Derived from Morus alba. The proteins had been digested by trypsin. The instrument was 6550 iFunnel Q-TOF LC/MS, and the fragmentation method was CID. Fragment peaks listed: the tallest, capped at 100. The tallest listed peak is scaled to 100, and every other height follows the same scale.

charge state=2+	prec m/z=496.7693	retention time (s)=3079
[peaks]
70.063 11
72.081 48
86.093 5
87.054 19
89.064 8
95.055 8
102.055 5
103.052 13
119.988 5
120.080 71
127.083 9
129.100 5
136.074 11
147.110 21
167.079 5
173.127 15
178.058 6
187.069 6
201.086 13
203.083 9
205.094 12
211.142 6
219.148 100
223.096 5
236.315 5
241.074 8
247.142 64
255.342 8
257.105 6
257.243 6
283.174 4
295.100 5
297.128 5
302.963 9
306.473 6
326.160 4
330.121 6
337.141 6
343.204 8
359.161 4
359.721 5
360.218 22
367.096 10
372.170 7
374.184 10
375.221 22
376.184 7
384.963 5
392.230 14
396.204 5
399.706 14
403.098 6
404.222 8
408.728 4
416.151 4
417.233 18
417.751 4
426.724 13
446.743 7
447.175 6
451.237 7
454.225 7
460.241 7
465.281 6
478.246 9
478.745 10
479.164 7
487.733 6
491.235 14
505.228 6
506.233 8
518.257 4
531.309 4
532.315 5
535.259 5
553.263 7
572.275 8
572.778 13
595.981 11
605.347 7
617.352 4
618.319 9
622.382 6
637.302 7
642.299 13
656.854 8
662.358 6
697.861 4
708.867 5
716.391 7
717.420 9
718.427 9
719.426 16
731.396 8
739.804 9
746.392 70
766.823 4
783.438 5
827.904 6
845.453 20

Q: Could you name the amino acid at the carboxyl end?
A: Lysine, written K.

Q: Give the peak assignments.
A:
375.221,y3 +LDK
617.352,y5 +EI
746.392,y6 +E
845.453,y7 +V
247.142,b2 +FV
376.184,b3 +E
505.228,b4 +E
618.319,b5 +I
731.396,b6 +L
219.148,a2
72.081,immonium V
102.055,immonium E
120.080,immonium F

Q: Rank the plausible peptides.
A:
#1 FVEEILDK, probability 0.98

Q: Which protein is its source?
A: YbaK/aminoacyl-tRNA synthetase-associated domain-containing protein (L484_020173, W9QVS0, Morus notabilis), residues 323 to 330.

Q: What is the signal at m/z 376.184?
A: m/z 376.184 is identified as b3, representing the first 3 residues (FVE), charge 1+.

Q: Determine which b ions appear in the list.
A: b2, b3, b4, b5 and b6.

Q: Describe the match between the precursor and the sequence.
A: Theoretical m/z 496.7686; mass error +1.4 ppm.